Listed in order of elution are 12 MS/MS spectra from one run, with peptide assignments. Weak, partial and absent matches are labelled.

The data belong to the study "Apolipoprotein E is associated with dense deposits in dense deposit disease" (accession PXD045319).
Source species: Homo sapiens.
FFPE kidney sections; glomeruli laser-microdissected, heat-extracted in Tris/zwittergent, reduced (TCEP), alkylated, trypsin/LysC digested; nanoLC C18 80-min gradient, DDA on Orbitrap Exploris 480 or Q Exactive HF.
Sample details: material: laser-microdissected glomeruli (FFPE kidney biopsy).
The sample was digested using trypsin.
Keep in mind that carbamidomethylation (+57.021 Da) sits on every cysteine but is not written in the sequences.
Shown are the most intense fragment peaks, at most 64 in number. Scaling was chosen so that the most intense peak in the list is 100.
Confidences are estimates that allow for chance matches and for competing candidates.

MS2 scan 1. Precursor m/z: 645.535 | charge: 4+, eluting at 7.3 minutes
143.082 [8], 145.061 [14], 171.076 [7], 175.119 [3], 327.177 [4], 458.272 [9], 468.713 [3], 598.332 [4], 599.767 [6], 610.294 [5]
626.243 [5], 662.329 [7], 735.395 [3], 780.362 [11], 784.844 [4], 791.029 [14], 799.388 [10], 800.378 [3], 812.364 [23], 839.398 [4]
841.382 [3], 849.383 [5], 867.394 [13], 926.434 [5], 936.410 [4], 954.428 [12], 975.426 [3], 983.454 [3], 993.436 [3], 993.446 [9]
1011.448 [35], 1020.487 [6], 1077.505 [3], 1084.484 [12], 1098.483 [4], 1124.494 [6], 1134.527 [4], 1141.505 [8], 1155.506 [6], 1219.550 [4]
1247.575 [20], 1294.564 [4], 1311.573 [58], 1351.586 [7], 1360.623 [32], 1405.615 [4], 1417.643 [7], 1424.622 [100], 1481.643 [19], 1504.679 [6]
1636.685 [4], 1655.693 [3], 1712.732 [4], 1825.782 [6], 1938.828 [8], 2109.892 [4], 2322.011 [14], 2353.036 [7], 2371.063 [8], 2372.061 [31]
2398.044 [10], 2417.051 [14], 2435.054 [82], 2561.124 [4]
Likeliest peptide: unidentified
Neutral mass: 2578.111 Da

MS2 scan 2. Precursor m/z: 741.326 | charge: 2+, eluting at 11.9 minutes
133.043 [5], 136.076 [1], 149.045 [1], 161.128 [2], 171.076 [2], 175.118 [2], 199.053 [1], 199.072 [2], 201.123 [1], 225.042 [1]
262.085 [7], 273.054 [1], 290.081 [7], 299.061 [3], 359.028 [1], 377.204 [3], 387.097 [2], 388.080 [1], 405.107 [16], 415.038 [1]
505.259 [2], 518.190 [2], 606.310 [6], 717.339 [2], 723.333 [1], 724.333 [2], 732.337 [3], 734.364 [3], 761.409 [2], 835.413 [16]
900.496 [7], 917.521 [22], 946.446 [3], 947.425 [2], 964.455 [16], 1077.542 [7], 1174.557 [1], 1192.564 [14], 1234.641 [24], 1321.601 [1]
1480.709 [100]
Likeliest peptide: CEDLETQTQSEK(+14.02)
Match probability: 75%
Alternatives: CEDLETQTQSE(+14.02)K - 10%
Taxon: Homo sapiens | Neutral mass: 1480.637 Da
Peak identities (first sequence):
133.043 [5] [a1], 136.076 [1] [unknown], 149.045 [1] [unknown], 161.128 [2] [y1], 171.076 [2] [unknown], 175.118 [2] [unknown], 199.053 [1] [unknown], 199.072 [2] [unknown], 201.123 [1] [unknown], 225.042 [1] [unknown]
262.085 [7] [a2], 273.054 [1] [unknown], 290.081 [7] [b2], 299.061 [3] [unknown], 359.028 [1] [unknown], 377.204 [3] [y3], 387.097 [2] [b3-H2O], 388.080 [1] [unknown], 405.107 [16] [b3], 415.038 [1] [unknown]
505.259 [2] [y4], 518.190 [2] [b4], 606.310 [6] [y5], 717.339 [2] [y6-NH3], 723.333 [1] [unknown], 724.333 [2] [unknown], 732.337 [3] [unknown], 734.364 [3] [y6], 761.409 [2] [unknown], 835.413 [16] [y7]
900.496 [7] [unknown], 917.521 [22] [unknown], 946.446 [3] [y8-H2O], 947.425 [2] [y8-NH3], 964.455 [16] [y8], 1077.542 [7] [y9], 1174.557 [1] [y10-H2O], 1192.564 [14] [y10], 1234.641 [24] [unknown], 1321.601 [1] [y11]
1480.709 [100] [unknown]

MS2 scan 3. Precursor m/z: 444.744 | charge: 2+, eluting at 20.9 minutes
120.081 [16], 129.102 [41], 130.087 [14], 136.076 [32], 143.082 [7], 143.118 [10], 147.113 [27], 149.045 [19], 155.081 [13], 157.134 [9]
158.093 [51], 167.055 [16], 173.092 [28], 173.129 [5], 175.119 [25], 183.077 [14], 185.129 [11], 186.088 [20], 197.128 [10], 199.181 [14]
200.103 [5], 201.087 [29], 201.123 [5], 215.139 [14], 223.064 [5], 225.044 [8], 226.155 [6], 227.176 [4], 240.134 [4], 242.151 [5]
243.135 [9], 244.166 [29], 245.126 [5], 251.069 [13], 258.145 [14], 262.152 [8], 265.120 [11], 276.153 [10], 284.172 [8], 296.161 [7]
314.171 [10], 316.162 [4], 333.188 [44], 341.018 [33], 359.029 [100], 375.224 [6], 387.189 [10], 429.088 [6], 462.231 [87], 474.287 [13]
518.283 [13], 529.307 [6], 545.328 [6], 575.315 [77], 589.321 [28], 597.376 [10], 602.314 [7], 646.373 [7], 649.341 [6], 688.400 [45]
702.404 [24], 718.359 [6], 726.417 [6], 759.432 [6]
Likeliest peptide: EALLQ(+0.98)ASR
Match probability: 99%
Molecular formula: C37H65N11O14 | Intensity explained: 39% | Bonds covered: 7 of 7 | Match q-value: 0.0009 | Taxon: Homo sapiens | Neutral mass: 887.473 Da | Order not shown by the fragments: none
Peak identities:
120.081 [16] [unknown], 129.102 [41] [unknown], 130.087 [14] [unknown], 136.076 [32] [unknown], 143.082 [7] [unknown], 143.118 [10] [unknown], 147.113 [27] [unknown], 149.045 [19] [unknown], 155.081 [13] [unknown], 157.134 [9] [unknown]
158.093 [51] [y1-NH3], 167.055 [16] [unknown], 173.092 [28] [a2], 173.129 [5] [unknown], 175.119 [25] [y1], 183.077 [14] [b2-H2O], 185.129 [11] [unknown], 186.088 [20] [unknown], 197.128 [10] [unknown], 199.181 [14] [unknown]
200.103 [5] [unknown], 201.087 [29] [b2], 201.123 [5] [unknown], 215.139 [14] [unknown], 223.064 [5] [unknown], 225.044 [8] [unknown], 226.155 [6] [unknown], 227.176 [4] [unknown], 240.134 [4] [unknown], 242.151 [5] [unknown]
243.135 [9] [unknown], 244.166 [29] [unknown], 245.126 [5] [y2-NH3], 251.069 [13] [unknown], 258.145 [14] [unknown], 262.152 [8] [y2], 265.120 [11] [unknown], 276.153 [10] [unknown], 284.172 [8] [unknown], 296.161 [7] [b3-H2O]
314.171 [10] [b3], 316.162 [4] [y3-NH3], 333.188 [44] [y3], 341.018 [33] [unknown], 359.029 [100] [unknown], 375.224 [6] [unknown], 387.189 [10] [unknown], 429.088 [6] [unknown], 462.231 [87] [y4], 474.287 [13] [unknown]
518.283 [13] [unknown], 529.307 [6] [unknown], 545.328 [6] [unknown], 575.315 [77] [y5], 589.321 [28] [unknown], 597.376 [10] [unknown], 602.314 [7] [unknown], 646.373 [7] [unknown], 649.341 [6] [unknown], 688.400 [45] [y6]
702.404 [24] [unknown], 718.359 [6] [unknown], 726.417 [6] [unknown], 759.432 [6] [y7]

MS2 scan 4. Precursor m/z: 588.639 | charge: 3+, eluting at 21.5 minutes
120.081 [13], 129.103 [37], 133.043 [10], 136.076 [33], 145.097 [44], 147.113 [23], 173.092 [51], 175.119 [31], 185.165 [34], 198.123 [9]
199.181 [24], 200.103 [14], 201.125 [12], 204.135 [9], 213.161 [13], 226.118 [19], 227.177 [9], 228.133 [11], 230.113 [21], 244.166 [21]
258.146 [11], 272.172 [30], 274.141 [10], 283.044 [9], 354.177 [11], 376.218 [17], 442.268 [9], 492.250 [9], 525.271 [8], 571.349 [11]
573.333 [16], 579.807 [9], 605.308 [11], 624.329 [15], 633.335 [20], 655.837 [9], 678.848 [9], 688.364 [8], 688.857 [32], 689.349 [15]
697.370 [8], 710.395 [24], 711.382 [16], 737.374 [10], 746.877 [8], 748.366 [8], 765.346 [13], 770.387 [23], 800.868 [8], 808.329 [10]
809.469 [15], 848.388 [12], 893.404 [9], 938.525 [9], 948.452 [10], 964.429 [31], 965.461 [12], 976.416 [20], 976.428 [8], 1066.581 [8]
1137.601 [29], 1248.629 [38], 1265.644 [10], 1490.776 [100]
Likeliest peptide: TATPQQAQEVHEK(+27.99)LR
Match probability: 85%
Molecular formula: C74H122N24O26 | Intensity explained: 45% | Bonds covered: 9 of 14 | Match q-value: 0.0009 | Taxon: Homo sapiens | Neutral mass: 1762.895 Da | Order not shown by the fragments: T1-A2, A7-E9, E12-L14
Peak identities:
120.081 [13] [unknown], 129.103 [37] [unknown], 133.043 [10] [unknown], 136.076 [33] [unknown], 145.097 [44] [a2], 147.113 [23] [unknown], 173.092 [51] [b2], 175.119 [31] [y1], 185.165 [34] [unknown], 198.123 [9] [PQ-CO internal]
199.181 [24] [unknown], 200.103 [14] [QA internal], 201.125 [12] [unknown], 204.135 [9] [unknown], 213.161 [13] [unknown], 226.118 [19] [PQ internal], 227.177 [9] [unknown], 228.133 [11] [unknown], 230.113 [21] [unknown], 244.166 [21] [unknown]
258.146 [11] [unknown], 272.172 [30] [unknown], 274.141 [10] [b3], 283.044 [9] [unknown], 354.177 [11] [PQQ internal], 376.218 [17] [unknown], 442.268 [9] [unknown], 492.250 [9] [unknown], 525.271 [8] [y8-NH3(2+)], 571.349 [11] [unknown]
573.333 [16] [y4], 579.807 [9] [unknown], 605.308 [11] [unknown], 624.329 [15] [y10-H2O(2+)], 633.335 [20] [y10(2+)], 655.837 [9] [unknown], 678.848 [9] [unknown], 688.364 [8] [y11-H2O(2+)], 688.857 [32] [y11-NH3(2+)], 689.349 [15] [unknown]
697.370 [8] [y11(2+)], 710.395 [24] [y5], 711.382 [16] [unknown], 737.374 [10] [y12-NH3(2+)], 746.877 [8] [unknown], 748.366 [8] [unknown], 765.346 [13] [unknown], 770.387 [23] [unknown], 800.868 [8] [unknown], 808.329 [10] [unknown]
809.469 [15] [y6], 848.388 [12] [unknown], 893.404 [9] [unknown], 938.525 [9] [unknown], 948.452 [10] [unknown], 964.429 [31] [unknown], 965.461 [12] [unknown], 976.416 [20] [unknown], 976.428 [8] [unknown], 1066.581 [8] [unknown]
1137.601 [29] [y9], 1248.629 [38] [y10-NH3], 1265.644 [10] [unknown], 1490.776 [100] [y12]

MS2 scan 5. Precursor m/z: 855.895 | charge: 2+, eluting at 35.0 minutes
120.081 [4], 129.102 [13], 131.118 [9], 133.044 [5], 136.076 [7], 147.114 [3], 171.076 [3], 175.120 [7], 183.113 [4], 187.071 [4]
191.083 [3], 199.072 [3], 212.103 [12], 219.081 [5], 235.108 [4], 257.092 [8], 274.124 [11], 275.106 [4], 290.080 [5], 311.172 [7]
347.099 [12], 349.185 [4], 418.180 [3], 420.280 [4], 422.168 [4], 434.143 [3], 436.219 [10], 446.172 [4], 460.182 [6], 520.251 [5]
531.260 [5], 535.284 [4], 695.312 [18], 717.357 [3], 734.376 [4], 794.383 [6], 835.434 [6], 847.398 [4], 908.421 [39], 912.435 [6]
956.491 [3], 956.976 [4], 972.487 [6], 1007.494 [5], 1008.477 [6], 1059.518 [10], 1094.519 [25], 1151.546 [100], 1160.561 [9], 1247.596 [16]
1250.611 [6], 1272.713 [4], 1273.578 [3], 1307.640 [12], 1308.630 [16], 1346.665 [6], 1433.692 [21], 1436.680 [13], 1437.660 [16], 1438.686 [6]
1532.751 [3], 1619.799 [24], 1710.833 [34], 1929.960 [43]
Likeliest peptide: LCEGVGSVNVCVSSSR isolated at M+1
Match probability: 70%
Neutral mass: 1709.775 Da (M+1 peak)
Peak identities:
120.081 [4] [unknown], 129.102 [13] [unknown], 131.118 [9] [unknown], 133.044 [5] [Imm-C(cam)], 136.076 [7] [unknown], 147.114 [3] [unknown], 171.076 [3] [unknown], 175.120 [7] [y1], 183.113 [4] [unknown], 187.071 [4] [EG internal]
191.083 [3] [unknown], 199.072 [3] [unknown], 212.103 [12] [unknown], 219.081 [5] [unknown], 235.108 [4] [unknown], 257.092 [8] [unknown], 274.124 [11] [b2], 275.106 [4] [unknown], 290.080 [5] [CE internal], 311.172 [7] [unknown]
347.099 [12] [CEG internal], 349.185 [4] [y3], 418.180 [3] [unknown], 420.280 [4] [unknown], 422.168 [4] [unknown], 434.143 [3] [unknown], 436.219 [10] [y4], 446.172 [4] [CEGV internal], 460.182 [6] [b4], 520.251 [5] [unknown]
531.260 [5] [unknown], 535.284 [4] [y5], 695.312 [18] [y6], 717.357 [3] [unknown], 734.376 [4] [unknown], 794.383 [6] [y7], 835.434 [6] [unknown], 847.398 [4] [unknown], 908.421 [39] [y8], 912.435 [6] [unknown]
956.491 [3] [unknown], 956.976 [4] [unknown], 972.487 [6] [unknown], 1007.494 [5] [y9], 1008.477 [6] [unknown], 1059.518 [10] [unknown], 1094.519 [25] [y10], 1151.546 [100] [y11], 1160.561 [9] [unknown], 1247.596 [16] [unknown]
1250.611 [6] [y12], 1272.713 [4] [unknown], 1273.578 [3] [unknown], 1307.640 [12] [y13], 1308.630 [16] [unknown], 1346.665 [6] [unknown], 1433.692 [21] [unknown], 1436.680 [13] [y14], 1437.660 [16] [unknown], 1438.686 [6] [unknown]
1532.751 [3] [unknown], 1619.799 [24] [unknown], 1710.833 [34] [unknown], 1929.960 [43] [unknown]

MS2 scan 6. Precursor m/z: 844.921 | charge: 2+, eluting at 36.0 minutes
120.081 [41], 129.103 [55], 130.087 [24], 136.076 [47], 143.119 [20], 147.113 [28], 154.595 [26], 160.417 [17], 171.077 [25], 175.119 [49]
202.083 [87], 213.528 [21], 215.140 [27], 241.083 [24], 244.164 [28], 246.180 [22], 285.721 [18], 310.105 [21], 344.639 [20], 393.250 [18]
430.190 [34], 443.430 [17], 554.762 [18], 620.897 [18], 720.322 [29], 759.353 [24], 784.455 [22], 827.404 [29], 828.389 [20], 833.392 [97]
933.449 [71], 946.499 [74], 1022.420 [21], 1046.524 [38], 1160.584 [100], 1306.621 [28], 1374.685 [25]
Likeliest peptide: SNIDVNIN(+0.98)SQEEVVK
Match probability: 50%
Alternatives: SNIDVNINSQ(+0.98)EEVVK - 45%
Taxon: Homo sapiens | Neutral mass: 1687.827 Da
Peak identities (first sequence):
120.081 [41] [unknown], 129.103 [55] [y1-H2O], 130.087 [24] [y1-NH3], 136.076 [47] [unknown], 143.119 [20] [unknown], 147.113 [28] [y1], 154.595 [26] [unknown], 160.417 [17] [unknown], 171.077 [25] [unknown], 175.119 [49] [unknown]
202.083 [87] [b2], 213.528 [21] [unknown], 215.140 [27] [unknown], 241.083 [24] [unknown], 244.164 [28] [unknown], 246.180 [22] [y2], 285.721 [18] [unknown], 310.105 [21] [unknown], 344.639 [20] [unknown], 393.250 [18] [unknown]
430.190 [34] [b4], 443.430 [17] [unknown], 554.762 [18] [unknown], 620.897 [18] [unknown], 720.322 [29] [unknown], 759.353 [24] [unknown], 784.455 [22] [unknown], 827.404 [29] [unknown], 828.389 [20] [unknown], 833.392 [97] [unknown]
933.449 [71] [y8], 946.499 [74] [unknown], 1022.420 [21] [unknown], 1046.524 [38] [y9], 1160.584 [100] [y10], 1306.621 [28] [unknown], 1374.685 [25] [y12]

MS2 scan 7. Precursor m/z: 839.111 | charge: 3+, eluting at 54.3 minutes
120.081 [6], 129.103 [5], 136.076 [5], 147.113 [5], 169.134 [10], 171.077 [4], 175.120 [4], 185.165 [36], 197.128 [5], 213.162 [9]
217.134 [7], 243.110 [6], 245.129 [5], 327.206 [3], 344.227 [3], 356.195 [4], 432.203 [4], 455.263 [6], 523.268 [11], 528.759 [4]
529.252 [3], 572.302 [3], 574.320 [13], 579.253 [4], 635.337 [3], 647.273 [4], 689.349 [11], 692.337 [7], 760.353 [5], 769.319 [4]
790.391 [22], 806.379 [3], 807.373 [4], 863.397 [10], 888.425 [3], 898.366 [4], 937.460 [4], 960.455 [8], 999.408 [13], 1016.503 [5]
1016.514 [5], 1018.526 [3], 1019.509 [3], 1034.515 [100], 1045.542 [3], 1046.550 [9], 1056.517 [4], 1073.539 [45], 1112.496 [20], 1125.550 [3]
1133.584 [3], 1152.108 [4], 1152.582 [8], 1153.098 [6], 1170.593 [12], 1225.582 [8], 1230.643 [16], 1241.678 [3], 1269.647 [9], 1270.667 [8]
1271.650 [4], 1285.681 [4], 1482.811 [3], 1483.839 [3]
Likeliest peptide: VIPSQEHLNGPLPVPFTN(+0.98)GEIQK
Match probability: 90%
Molecular formula: C114H179N29O35 | Intensity explained: 51% | Bonds covered: 10 of 22 | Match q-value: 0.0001 | Taxon: Homo sapiens | Neutral mass: 2514.311 Da | Order not shown by the fragments: V1-I2, P3-N9, G10-L12, G19-Q22
Peak identities:
120.081 [6] [Imm-F], 129.103 [5] [y1-H2O], 136.076 [5] [unknown], 147.113 [5] [y1], 169.134 [10] [PV-CO internal], 171.077 [4] [unknown], 175.120 [4] [unknown], 185.165 [36] [a2], 197.128 [5] [PV internal], 213.162 [9] [b2]
217.134 [7] [PF-CO internal], 243.110 [6] [unknown], 245.129 [5] [PF internal], 327.206 [3] [unknown], 344.227 [3] [unknown], 356.195 [4] [unknown], 432.203 [4] [unknown], 455.263 [6] [unknown], 523.268 [11] [unknown], 528.759 [4] [unknown]
529.252 [3] [unknown], 572.302 [3] [unknown], 574.320 [13] [y5], 579.253 [4] [PSQEH internal], 635.337 [3] [unknown], 647.273 [4] [unknown], 689.349 [11] [y6], 692.337 [7] [PSQEHL internal], 760.353 [5] [unknown], 769.319 [4] [unknown]
790.391 [22] [y7], 806.379 [3] [unknown], 807.373 [4] [unknown], 863.397 [10] [unknown], 888.425 [3] [unknown], 898.366 [4] [unknown], 937.460 [4] [y8], 960.455 [8] [unknown], 999.408 [13] [unknown], 1016.503 [5] [y9-H2O]
1016.514 [5] [unknown], 1018.526 [3] [b9], 1019.509 [3] [unknown], 1034.515 [100] [y9], 1045.542 [3] [unknown], 1046.550 [9] [unknown], 1056.517 [4] [unknown], 1073.539 [45] [unknown], 1112.496 [20] [unknown], 1125.550 [3] [unknown]
1133.584 [3] [y10], 1152.108 [4] [y21(2+)], 1152.582 [8] [unknown], 1153.098 [6] [unknown], 1170.593 [12] [unknown], 1225.582 [8] [unknown], 1230.643 [16] [y11], 1241.678 [3] [unknown], 1269.647 [9] [unknown], 1270.667 [8] [unknown]
1271.650 [4] [unknown], 1285.681 [4] [b12], 1482.811 [3] [unknown], 1483.839 [3] [unknown]

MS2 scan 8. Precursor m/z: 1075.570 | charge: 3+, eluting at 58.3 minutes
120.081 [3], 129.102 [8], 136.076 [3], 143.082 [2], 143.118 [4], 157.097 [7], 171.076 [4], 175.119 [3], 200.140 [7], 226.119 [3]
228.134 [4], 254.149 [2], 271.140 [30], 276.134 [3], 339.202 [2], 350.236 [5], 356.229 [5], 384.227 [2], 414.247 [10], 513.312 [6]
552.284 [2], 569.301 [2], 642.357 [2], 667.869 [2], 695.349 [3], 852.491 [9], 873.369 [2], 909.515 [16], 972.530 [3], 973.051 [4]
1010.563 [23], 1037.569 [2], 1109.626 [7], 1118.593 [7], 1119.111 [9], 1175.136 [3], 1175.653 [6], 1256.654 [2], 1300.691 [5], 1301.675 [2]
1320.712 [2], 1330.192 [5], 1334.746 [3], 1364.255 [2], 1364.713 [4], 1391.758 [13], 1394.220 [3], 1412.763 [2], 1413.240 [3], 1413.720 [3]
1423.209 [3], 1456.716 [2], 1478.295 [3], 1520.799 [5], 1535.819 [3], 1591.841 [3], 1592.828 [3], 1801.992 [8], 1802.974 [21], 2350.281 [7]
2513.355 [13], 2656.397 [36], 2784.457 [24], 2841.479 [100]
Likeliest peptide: GVNIGGAGSYIYEK(+14.02)PLAEGPQVTGPIEVPAAR
Match probability: 65%
Alternatives: GVNIGGAGSYIYE(+14.02)KPLAEGPQVTGPIEVPAAR - 20%
Taxon: Homo sapiens | Neutral mass: 3223.688 Da
Peak identities (first sequence):
120.081 [3] [unknown], 129.102 [8] [a2], 136.076 [3] [Imm-Y], 143.082 [2] [AA internal], 143.118 [4] [unknown], 157.097 [7] [b2], 171.076 [4] [unknown], 175.119 [3] [y1], 200.140 [7] [NI-CO internal], 226.119 [3] [PQ internal]
228.134 [4] [NI internal], 254.149 [2] [unknown], 271.140 [30] [b3], 276.134 [3] [unknown], 339.202 [2] [VPAA internal], 350.236 [5] [unknown], 356.229 [5] [a4], 384.227 [2] [b4], 414.247 [10] [y4], 513.312 [6] [y5]
552.284 [2] [b7-NH3], 569.301 [2] [b7], 642.357 [2] [y6], 667.869 [2] [y13(2+)], 695.349 [3] [b9-H2O], 852.491 [9] [y8], 873.369 [2] [unknown], 909.515 [16] [y9], 972.530 [3] [y19(2+)], 973.051 [4] [unknown]
1010.563 [23] [y10], 1037.569 [2] [unknown], 1109.626 [7] [y11], 1118.593 [7] [y21(2+)], 1119.111 [9] [unknown], 1175.136 [3] [y22(2+)], 1175.653 [6] [unknown], 1256.654 [2] [y23(2+)], 1300.691 [5] [unknown], 1301.675 [2] [unknown]
1320.712 [2] [unknown], 1330.192 [5] [unknown], 1334.746 [3] [y13], 1364.255 [2] [unknown], 1364.713 [4] [unknown], 1391.758 [13] [y14], 1394.220 [3] [unknown], 1412.763 [2] [unknown], 1413.240 [3] [unknown], 1413.720 [3] [unknown]
1423.209 [3] [unknown], 1456.716 [2] [unknown], 1478.295 [3] [unknown], 1520.799 [5] [b15], 1535.819 [3] [unknown], 1591.841 [3] [y16], 1592.828 [3] [unknown], 1801.992 [8] [y18], 1802.974 [21] [unknown], 2350.281 [7] [unknown]
2513.355 [13] [unknown], 2656.397 [36] [y25], 2784.457 [24] [y27], 2841.479 [100] [y28]

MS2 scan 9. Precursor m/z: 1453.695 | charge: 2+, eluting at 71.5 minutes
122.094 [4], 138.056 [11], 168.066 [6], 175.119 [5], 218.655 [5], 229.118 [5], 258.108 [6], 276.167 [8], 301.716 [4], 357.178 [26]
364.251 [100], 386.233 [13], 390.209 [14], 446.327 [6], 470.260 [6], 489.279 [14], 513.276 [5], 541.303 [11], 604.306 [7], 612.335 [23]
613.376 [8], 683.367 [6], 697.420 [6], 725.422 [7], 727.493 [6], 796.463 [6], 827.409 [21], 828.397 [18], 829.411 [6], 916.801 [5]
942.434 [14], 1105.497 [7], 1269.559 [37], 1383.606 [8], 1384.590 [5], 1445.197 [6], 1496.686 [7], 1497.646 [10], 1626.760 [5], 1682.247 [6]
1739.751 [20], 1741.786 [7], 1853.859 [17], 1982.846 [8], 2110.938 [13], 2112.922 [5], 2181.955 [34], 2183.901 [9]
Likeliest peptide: VEQIAAIAQELNELDYYDSHN(+0.98)VNTR
Match probability: 85%
Molecular formula: C125H192N34O46 | Intensity explained: 49% | Bonds covered: 18 of 24 | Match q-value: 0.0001 | Taxon: Homo sapiens | Neutral mass: 2905.375 Da | Order not shown by the fragments: V1-E2, L11-E13, Y16-D18, S19-H20
Peak identities:
122.094 [4] [unknown], 138.056 [11] [unknown], 168.066 [6] [unknown], 175.119 [5] [y1], 218.655 [5] [unknown], 229.118 [5] [b2], 258.108 [6] [EQ internal], 276.167 [8] [y2], 301.716 [4] [unknown], 357.178 [26] [b3]
364.251 [100] [unknown], 386.233 [13] [unknown], 390.209 [14] [y3], 446.327 [6] [unknown], 470.260 [6] [b4], 489.279 [14] [y4], 513.276 [5] [unknown], 541.303 [11] [b5], 604.306 [7] [y5], 612.335 [23] [b6]
613.376 [8] [unknown], 683.367 [6] [unknown], 697.420 [6] [unknown], 725.422 [7] [b7], 727.493 [6] [unknown], 796.463 [6] [b8], 827.409 [21] [unknown], 828.397 [18] [y7], 829.411 [6] [unknown], 916.801 [5] [unknown]
942.434 [14] [unknown], 1105.497 [7] [unknown], 1269.559 [37] [y10], 1383.606 [8] [unknown], 1384.590 [5] [y11], 1445.197 [6] [p-NH3(2+)], 1496.686 [7] [unknown], 1497.646 [10] [y12], 1626.760 [5] [unknown], 1682.247 [6] [unknown]
1739.751 [20] [unknown], 1741.786 [7] [unknown], 1853.859 [17] [y15], 1982.846 [8] [y16], 2110.938 [13] [y17], 2112.922 [5] [unknown], 2181.955 [34] [y18], 2183.901 [9] [unknown]

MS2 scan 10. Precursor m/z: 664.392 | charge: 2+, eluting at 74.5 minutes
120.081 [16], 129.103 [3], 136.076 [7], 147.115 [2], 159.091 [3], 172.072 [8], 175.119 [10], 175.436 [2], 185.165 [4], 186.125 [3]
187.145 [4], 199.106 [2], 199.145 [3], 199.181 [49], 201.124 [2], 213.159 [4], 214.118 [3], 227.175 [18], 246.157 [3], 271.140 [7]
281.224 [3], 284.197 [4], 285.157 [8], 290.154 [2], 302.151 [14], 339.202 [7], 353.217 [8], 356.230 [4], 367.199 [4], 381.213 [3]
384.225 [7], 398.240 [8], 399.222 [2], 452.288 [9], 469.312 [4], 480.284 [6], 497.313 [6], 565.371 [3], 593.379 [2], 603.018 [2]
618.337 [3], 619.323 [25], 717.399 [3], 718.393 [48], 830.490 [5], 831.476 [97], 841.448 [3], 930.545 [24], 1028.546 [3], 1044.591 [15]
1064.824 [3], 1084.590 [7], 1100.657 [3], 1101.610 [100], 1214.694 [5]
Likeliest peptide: unassigned
Neutral mass: 1326.769 Da

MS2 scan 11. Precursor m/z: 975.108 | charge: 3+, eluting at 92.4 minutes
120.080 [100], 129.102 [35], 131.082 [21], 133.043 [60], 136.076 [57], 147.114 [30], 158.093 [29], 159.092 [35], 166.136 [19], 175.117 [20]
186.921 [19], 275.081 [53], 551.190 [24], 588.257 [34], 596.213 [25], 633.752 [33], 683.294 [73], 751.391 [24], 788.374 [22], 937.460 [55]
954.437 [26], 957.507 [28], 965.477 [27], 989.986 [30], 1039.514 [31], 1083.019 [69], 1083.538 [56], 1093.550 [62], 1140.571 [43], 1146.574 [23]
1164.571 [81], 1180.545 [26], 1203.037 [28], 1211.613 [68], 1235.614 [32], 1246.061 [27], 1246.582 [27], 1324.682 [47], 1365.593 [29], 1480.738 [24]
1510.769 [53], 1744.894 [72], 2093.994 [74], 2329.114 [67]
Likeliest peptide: GTCNYYAN(+0.98)AYSFWLATIERSEMFK
Match probability: 90%
Molecular formula: C133H187N31O40S2 | Intensity explained: 54% | Bonds covered: 11 of 23 | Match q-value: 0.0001 | Taxon: Homo sapiens | Neutral mass: 2922.302 Da | Order not shown by the fragments: G1-Y5, A9-Y10, S11-F12, I17-F23
Peak identities:
120.080 [100] [Imm-F], 129.102 [35] [y1-H2O], 131.082 [21] [a2], 133.043 [60] [Imm-C(cam)], 136.076 [57] [Imm-Y], 147.114 [30] [y1], 158.093 [29] [unknown], 159.092 [35] [Imm-W], 166.136 [19] [unknown], 175.117 [20] [unknown]
186.921 [19] [unknown], 275.081 [53] [CN internal], 551.190 [24] [unknown], 588.257 [34] [unknown], 596.213 [25] [b5], 633.752 [33] [unknown], 683.294 [73] [unknown], 751.391 [24] [unknown], 788.374 [22] [unknown], 937.460 [55] [unknown]
954.437 [26] [unknown], 957.507 [28] [unknown], 965.477 [27] [unknown], 989.986 [30] [y16(2+)], 1039.514 [31] [y8], 1083.019 [69] [y18(2+)], 1083.538 [56] [unknown], 1093.550 [62] [unknown], 1140.571 [43] [y9], 1146.574 [23] [unknown]
1164.571 [81] [y19(2+)], 1180.545 [26] [unknown], 1203.037 [28] [unknown], 1211.613 [68] [y10], 1235.614 [32] [unknown], 1246.061 [27] [unknown], 1246.582 [27] [unknown], 1324.682 [47] [y11], 1365.593 [29] [unknown], 1480.738 [24] [unknown]
1510.769 [53] [y12], 1744.894 [72] [y14], 2093.994 [74] [y17], 2329.114 [67] [unknown]

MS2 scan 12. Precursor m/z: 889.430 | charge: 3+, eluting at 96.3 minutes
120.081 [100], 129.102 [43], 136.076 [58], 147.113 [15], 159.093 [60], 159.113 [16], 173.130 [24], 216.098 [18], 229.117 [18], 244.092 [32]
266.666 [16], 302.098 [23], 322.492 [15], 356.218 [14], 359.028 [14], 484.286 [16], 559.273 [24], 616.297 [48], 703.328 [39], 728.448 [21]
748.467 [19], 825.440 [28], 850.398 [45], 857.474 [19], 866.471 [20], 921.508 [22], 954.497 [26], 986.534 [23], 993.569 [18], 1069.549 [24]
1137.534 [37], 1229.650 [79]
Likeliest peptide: NETSVIDQIGEDLLTWFSGPGEEK isolated at M+2
Match probability: 90%
Molecular formula: C117H178N28O43 | Intensity explained: 52% | Bonds covered: 7 of 23 | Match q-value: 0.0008 | Taxon: Homo sapiens | Neutral mass: 2665.268 Da (M+2 peak) | Order not shown by the fragments: N1-E2, T3-L14, T15-W16, P20-E23
Peak identities:
120.081 [100] [Imm-F], 129.102 [43] [y1-H2O], 136.076 [58] [unknown], 147.113 [15] [y1], 159.093 [60] [Imm-W], 159.113 [16] [unknown], 173.130 [24] [unknown], 216.098 [18] [a2], 229.117 [18] [ID internal], 244.092 [32] [b2]
266.666 [16] [unknown], 302.098 [23] [GED internal], 322.492 [15] [unknown], 356.218 [14] [unknown], 359.028 [14] [unknown], 484.286 [16] [unknown], 559.273 [24] [y5], 616.297 [48] [y6], 703.328 [39] [y7], 728.448 [21] [unknown]
748.467 [19] [unknown], 825.440 [28] [unknown], 850.398 [45] [y8], 857.474 [19] [unknown], 866.471 [20] [unknown], 921.508 [22] [unknown], 954.497 [26] [unknown], 986.534 [23] [unknown], 993.569 [18] [unknown], 1069.549 [24] [unknown]
1137.534 [37] [y10], 1229.650 [79] [unknown]